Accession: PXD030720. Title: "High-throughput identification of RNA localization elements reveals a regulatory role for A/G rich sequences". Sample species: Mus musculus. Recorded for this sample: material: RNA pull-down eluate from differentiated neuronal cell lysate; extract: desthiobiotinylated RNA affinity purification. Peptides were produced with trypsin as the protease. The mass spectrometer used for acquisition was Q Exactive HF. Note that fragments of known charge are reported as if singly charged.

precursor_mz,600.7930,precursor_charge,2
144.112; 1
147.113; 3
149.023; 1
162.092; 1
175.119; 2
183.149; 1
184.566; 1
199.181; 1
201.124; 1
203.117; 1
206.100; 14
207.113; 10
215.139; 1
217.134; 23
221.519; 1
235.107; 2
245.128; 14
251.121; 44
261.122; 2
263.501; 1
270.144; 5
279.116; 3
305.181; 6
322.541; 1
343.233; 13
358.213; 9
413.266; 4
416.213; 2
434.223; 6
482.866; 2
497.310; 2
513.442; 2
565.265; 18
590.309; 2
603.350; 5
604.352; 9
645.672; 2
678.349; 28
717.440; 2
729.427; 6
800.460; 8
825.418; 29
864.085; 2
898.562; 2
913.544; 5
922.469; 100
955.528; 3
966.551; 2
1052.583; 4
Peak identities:
y1+ 147.113
FP-CO internal 217.134
FP internal 245.128
a2+ 251.121
b2+ 279.116
y3+ 305.181
PFI internal 358.213
y4-H2O+ 416.213
y4+ 434.223
y5+ 565.265
y6+ 678.349
y7+ 825.418
y8+ 922.469
Sequences that fit:
1. MFPFIMEGTK | 99%
Calculated mass: 1199.5719 Da
Bond coverage: 7 of 9
Organism: Mus musculus
Order not fixed by the main ion series: M1-F2, G8-T9